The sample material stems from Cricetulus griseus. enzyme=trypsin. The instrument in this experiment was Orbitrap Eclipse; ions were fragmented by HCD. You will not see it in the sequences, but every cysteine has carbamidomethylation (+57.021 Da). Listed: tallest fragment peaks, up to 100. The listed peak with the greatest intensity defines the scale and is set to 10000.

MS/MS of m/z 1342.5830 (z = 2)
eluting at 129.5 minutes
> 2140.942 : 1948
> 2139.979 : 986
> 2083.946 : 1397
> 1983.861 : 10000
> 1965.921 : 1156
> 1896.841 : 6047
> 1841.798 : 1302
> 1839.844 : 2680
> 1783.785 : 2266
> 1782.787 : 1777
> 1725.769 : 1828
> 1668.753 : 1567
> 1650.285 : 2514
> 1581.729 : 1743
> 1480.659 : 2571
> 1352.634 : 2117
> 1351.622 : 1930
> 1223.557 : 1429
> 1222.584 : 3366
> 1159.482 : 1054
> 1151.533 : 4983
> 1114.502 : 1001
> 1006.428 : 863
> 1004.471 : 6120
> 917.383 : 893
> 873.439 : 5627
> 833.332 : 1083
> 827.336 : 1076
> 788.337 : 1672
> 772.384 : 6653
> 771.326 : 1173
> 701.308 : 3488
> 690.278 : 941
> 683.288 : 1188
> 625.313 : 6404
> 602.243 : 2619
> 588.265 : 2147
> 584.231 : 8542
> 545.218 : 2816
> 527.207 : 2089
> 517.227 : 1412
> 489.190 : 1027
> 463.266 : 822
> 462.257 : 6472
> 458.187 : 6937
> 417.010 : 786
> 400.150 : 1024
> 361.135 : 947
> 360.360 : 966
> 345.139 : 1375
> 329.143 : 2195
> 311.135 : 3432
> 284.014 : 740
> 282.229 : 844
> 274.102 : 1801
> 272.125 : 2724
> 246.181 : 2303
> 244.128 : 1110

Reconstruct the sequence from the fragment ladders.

The precursor at m/z 1342.5830, charge 2+, has a neutral mass of 2683.151 Da.

The y series is read from the C-terminus and starts from water plus a proton (19.018):
y2 246.181: +227.163 = a gap (could be K + V, in either order)
y4 462.257: +216.076 = a gap (could be D + T, or E + S, in either order)
y5 625.313: +163.056 = Y
y6 772.384: +147.071 = F
y7 873.439: +101.055 = T
y8 1004.471: +131.032 = M
y9 1151.533: +147.062 = F
y10 1222.584: +71.051 = A
y11 1351.622: +129.038 = E
y12 1480.659: +129.037 = E
y14 1668.753: +188.094 = a gap (could be S + T, in either order)
y15 1725.769: +57.016 = G
y16 1782.787: +57.018 = G
y? 1896.841: +114.054 = a gap consistent with N, or G + G
y? 1983.861: +87.020 = S
From the final y ion to the whole peptide (MH+): 700.30 = a gap that this step does not resolve

b series, read from the N-terminus, starting from a proton (1.007):
b? 272.125: +271.118 = a gap (could be D + R, in either order)
b? 329.143: +57.018 = G
b? 458.187: +129.044 = E
b? 545.218: +87.031 = S
b? 602.243: +57.025 = G
b? 701.308: +99.065 = V
b? 788.337: +87.029 = S

The steps fix [gap 271.118]GESGVS[gap 114.054]GG[gap 188.094]EEAFMTFY[gap 216.076][gap 227.163], where a mass stands for residues that they leave open.

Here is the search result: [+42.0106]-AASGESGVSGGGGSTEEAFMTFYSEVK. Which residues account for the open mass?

271.118: [+42.0106]-AAS, 271.117 by calculation
114.054: GG, 114.043 by calculation
188.094: ST, 188.080 by calculation
216.076: SE, 216.075 by calculation
227.163: VK, 227.163 by calculation
Peptide mass: 2683.160 Da (calculated).

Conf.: 0.99
What each peak is: 244.128 [a3]; 246.181 [y2]; 272.125 [b3]; 274.102 [int(SGE)]; 311.135 [b4-H2O]; 329.143 [b4]; 345.139 [int(ASGE)]; 361.135 [int(SGES)]; 458.187 [b5]; 462.257 [y4]; 517.227 [a6]; 527.207 [b6-H2O]; 545.218 [b6]; 584.231 [b7-H2O]; 602.243 [b7]; 625.313 [y5]; 683.288 [b8-H2O]; 701.308 [b8]; 772.384 [y6]; 788.337 [b9]; 873.439 [y7]; 1004.471 [y8]; 1151.533 [y9]; 1222.584 [y10]; 1351.622 [y11]; 1352.634 [y11 isotope]; 1480.659 [y12]; 1581.729 [y13]; 1668.753 [y14]; 1725.769 [y15]; 1782.787 [y16]; 1783.785 [y16 isotope]; 1839.844 [y17]; 1896.841 [y18]; 1983.861 [y19]; 2139.979 [y21]